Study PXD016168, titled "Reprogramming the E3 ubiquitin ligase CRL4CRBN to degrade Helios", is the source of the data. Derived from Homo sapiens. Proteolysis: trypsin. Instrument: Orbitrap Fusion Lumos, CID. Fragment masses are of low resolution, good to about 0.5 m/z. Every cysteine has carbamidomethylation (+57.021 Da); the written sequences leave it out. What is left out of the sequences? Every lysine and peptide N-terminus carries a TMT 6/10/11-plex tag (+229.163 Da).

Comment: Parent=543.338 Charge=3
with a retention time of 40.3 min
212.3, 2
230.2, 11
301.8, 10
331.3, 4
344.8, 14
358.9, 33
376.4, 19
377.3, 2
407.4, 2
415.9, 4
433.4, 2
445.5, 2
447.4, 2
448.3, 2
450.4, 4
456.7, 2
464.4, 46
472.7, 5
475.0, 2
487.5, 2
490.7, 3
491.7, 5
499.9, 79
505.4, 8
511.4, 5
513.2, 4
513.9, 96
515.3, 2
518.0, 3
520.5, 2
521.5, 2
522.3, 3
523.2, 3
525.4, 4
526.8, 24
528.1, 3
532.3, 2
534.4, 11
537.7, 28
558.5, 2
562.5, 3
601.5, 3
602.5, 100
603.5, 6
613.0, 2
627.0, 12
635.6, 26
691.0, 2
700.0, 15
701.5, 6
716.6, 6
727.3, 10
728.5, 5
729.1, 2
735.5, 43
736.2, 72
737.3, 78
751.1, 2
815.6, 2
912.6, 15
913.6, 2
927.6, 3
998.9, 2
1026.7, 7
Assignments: {"y3(2+)": 301.8, "a1": 331.3, "b2(2+)": 358.9, "y1": 376.4, "y1 13C": 377.3, "b4(2+)": 464.4, "y2": 505.4, "b5(2+)": 513.9, "p-H2O(3+)": 537.7, "b6(2+)": 562.5, "y3": 602.5, "y3 13C": 603.5, "y7(2+)": 635.6, "y4": 701.5, "b2": 716.6, "y6": 912.6, "y6 13C": 913.6, "b4": 927.6, "b5": 1026.7}
Ranked matches:
1. EKPNVPEK [firm, 99%]
Molecular formula: C65[13C]12H129N14[15N]3O20
Calculated mass: 1626.9913 Da
Source protein: HMG box transcription factor BBX (BBX, Q8WY36)
Organism: Homo sapiens
Order not fixed by the main ion series: P3-N4